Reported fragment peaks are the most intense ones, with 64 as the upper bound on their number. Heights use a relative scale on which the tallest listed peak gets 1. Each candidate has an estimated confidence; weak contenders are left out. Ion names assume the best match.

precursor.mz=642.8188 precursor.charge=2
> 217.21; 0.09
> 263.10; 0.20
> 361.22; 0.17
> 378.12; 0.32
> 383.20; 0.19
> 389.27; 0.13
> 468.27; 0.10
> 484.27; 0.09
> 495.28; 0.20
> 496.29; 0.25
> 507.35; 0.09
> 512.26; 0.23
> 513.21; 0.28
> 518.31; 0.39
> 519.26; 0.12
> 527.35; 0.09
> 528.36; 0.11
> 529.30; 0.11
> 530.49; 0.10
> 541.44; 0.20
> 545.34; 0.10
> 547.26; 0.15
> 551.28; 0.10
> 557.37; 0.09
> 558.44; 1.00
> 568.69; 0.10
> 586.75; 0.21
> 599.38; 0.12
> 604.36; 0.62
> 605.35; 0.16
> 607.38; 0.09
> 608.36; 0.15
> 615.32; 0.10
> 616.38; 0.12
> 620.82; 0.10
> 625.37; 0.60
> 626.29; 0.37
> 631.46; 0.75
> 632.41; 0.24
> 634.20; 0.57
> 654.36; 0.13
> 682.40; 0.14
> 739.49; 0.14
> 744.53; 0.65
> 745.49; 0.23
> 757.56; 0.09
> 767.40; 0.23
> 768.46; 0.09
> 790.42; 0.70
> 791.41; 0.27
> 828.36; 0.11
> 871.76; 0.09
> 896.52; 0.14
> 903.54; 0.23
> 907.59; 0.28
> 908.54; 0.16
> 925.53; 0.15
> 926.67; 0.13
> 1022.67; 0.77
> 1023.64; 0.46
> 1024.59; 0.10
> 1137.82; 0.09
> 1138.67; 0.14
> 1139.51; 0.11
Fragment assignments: y3 +LEK (389.27), y4 +E (518.31), y5 +L (631.46), y6 +L (744.53), y7 +Y (907.59), y8 +D (1022.67), b2 +FD (263.10), b3 +D (378.12), b5 +YL (654.36), b6 +L (767.40), b7 +E (896.52), b9 +LE (1138.67), a4 (513.21), prec-H2O^2 (634.20), y4 M+1 (519.26), y5 M+1 (632.41), y6 M+1 (745.49), b6 M+1 (768.46), y7 M+1 (908.54), y8 M+1 (1023.64), b9 M+1 (1139.51)
Shortlist:
  FDDYLLELEK | secure
Modified residues: none
Elemental formula: C60H89N11O20
Monoisotopic mass: 1283.6285 Da
Bond coverage: 7 of 9
Species: Myxococcus xanthus
Observed mass: 1283.623 Da
Stretches of unproven order: F1-D2, L8-E9

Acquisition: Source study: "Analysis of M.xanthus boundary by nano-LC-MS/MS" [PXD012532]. Sample from Myxococcus xanthus DK 1622. Conditions of this sample: strain: DK1622; material: colony cells from interaction zone; medium: CTT agar (1.5%); pairing: wild type with wild type (non-boundary); genotype: wild type. Proteins were digested with trypsin. MS instrument: LTQ Orbitrap Velos | fragmentation: CID. Expect fragment mass errors of up to 0.5 m/z.